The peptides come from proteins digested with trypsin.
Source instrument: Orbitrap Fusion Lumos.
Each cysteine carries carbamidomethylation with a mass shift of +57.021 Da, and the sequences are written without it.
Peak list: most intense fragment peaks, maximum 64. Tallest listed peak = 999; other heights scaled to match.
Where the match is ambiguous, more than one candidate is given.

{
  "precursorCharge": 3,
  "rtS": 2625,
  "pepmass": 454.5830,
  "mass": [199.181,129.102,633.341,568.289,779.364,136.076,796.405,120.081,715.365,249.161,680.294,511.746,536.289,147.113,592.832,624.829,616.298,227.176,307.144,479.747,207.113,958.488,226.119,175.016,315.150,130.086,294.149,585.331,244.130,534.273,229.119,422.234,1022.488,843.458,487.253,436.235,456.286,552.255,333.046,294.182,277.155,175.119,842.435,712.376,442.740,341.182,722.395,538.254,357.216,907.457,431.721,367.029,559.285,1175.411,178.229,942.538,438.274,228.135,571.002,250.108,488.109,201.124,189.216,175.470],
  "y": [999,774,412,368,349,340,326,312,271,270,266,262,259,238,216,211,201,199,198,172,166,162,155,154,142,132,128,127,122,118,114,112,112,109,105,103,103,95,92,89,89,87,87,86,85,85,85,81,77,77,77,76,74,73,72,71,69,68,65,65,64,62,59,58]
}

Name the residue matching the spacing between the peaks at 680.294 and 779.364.
Measured gap 99.070 versus residue mass 99.068: a match to valine (V).

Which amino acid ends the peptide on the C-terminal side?
The residue is lysine (K).

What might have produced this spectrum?
- LLLDKVEEQM[+15.9949]K | 0.99

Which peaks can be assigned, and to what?
199.181 [a2]; 129.102 [y1-H2O]; 568.289 [y9++]; 779.364 [y6]; 715.365 [y6-CH4SO]; 680.294 [y5]; 511.746 [y8++]; 536.289 [y9-CH4SO++]; 147.113 [y1]; 592.832 [y10-CH4SO++]; 624.829 [y10++]; 616.298 [y5-CH4SO]; 227.176 [b2]; 479.747 [y8-CH4SO++]; 958.488 [y8-CH4SO]; 130.086 [y1-NH3]; 294.149 [y2]; 1022.488 [y8]; 843.458 [y7-CH4SO]; 487.253 [y4-CH4SO]; 456.286 [int LDKV]; 357.216 [int LDK]; 907.457 [y7]; 559.285 [y9-H2O++]

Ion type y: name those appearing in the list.
y1, y2, y5, y6, y7, y8, y9 and y10.

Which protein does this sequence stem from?
Ubiquitin carboxyl-terminal hydrolase, putative (PBANKA_0210600, A0A509AEF7), residues 816 to 826.

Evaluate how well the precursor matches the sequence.
The expected m/z is 454.5830, making the error 0.0 ppm.